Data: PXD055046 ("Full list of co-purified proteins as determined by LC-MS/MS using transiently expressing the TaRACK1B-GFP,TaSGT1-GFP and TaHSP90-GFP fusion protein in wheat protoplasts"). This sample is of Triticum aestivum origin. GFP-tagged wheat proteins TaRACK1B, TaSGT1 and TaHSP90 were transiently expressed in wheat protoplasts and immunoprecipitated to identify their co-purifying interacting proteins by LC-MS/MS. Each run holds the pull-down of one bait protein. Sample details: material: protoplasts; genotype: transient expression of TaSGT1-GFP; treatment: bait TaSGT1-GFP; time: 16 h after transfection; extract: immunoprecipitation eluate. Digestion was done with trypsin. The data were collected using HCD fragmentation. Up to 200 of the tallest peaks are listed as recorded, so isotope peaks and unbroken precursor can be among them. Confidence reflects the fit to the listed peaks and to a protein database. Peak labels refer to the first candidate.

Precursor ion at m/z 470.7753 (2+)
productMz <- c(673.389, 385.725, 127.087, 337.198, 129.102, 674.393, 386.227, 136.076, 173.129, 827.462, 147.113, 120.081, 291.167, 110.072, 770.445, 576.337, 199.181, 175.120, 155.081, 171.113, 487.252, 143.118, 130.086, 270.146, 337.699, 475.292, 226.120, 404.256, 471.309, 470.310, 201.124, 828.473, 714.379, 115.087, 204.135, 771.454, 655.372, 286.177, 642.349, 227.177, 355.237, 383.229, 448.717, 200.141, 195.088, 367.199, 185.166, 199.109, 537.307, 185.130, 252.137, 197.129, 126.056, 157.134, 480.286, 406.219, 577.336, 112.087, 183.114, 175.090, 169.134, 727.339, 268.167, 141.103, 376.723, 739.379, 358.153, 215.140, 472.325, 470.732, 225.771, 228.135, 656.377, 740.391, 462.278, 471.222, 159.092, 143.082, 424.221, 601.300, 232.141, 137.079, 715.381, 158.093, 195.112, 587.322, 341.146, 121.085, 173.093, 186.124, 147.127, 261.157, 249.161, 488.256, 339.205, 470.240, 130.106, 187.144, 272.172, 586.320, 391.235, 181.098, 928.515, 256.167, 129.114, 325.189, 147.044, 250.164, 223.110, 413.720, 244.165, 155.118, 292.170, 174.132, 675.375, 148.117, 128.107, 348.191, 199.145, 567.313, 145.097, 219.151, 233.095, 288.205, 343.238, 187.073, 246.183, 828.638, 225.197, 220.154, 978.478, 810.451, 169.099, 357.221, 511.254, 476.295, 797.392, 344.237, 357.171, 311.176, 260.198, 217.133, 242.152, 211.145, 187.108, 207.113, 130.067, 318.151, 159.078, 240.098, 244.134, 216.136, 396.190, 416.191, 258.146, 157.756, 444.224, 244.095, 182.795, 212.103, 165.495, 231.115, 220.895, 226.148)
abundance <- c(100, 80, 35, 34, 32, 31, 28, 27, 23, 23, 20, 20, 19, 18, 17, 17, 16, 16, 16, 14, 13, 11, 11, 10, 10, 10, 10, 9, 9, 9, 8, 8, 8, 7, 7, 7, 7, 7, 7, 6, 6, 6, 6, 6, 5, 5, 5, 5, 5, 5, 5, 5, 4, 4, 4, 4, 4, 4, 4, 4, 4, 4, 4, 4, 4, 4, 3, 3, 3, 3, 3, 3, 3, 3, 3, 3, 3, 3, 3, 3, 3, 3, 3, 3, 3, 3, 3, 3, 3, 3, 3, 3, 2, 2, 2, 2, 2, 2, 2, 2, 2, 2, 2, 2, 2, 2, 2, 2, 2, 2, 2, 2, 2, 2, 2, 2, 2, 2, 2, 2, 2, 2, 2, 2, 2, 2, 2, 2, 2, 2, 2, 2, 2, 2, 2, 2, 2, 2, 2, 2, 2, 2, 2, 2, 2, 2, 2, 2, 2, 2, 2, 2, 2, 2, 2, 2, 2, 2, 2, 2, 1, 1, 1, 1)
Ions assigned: [(147.11, "y1 +K"), (204.14, "y2 +G"), (291.17, "y3 +S"), (404.26, "y4 +I"), (475.29, "y5 +A"), (576.34, "y6 +T"), (673.39, "y7 +P"), (337.20, "y7++"), (770.45, "y8 +P"), (385.73, "y8++"), (827.46, "y9 +G"), (171.11, "b2 +LG"), (268.17, "b3 +P"), (537.31, "b6 +PTA"), (129.10, "y1-H2O"), (130.09, "y1-NH3"), (186.12, "y2-H2O"), (187.11, "y2-NH3"), (655.37, "y7-H2O"), (376.72, "y8-H2O++"), (143.12, "a2"), (127.09, "internal-GP-CO"), (145.10, "internal-TA-CO"), (155.08, "internal-GP"), (157.13, "internal-AI-CO"), (173.09, "internal-TA"), (173.13, "internal-IS-CO"), (181.10, "internal-PT-H2O"), (183.11, "internal-IS-H2O"), (185.13, "internal-AI"), (195.11, "internal-PP"), (199.11, "internal-PT"), (201.12, "internal-IS"), (252.14, "internal-GPP"), (258.15, "internal-ISG"), (270.15, "internal-PTA"), (286.18, "internal-TAI"), (367.20, "internal-PPTA"), (383.23, "internal-PTAI"), (480.29, "internal-PPTAI"), (567.31, "internal-PPTAIS"), (148.12, "y1 isotope"), (174.13, "internal-IS-CO isotope"), (292.17, "y3 isotope"), (337.70, "y7++ isotope"), (386.23, "y8++ isotope"), (476.30, "y5 isotope"), (577.34, "y6 isotope"), (656.38, "y7-H2O isotope"), (674.39, "y7 isotope"), (771.45, "y8 isotope")]
Interpretation: LGPPTAISGK (high, 99%)
PTMs: none
Formula: C42H73N11O13
Calculated monoisotopic mass: 939.5389 Da
Intensity explained: 61%
Cleavages seen: 9 of 9
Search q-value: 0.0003
Observed mass: 939.536 Da
Residues the ladder does not order: none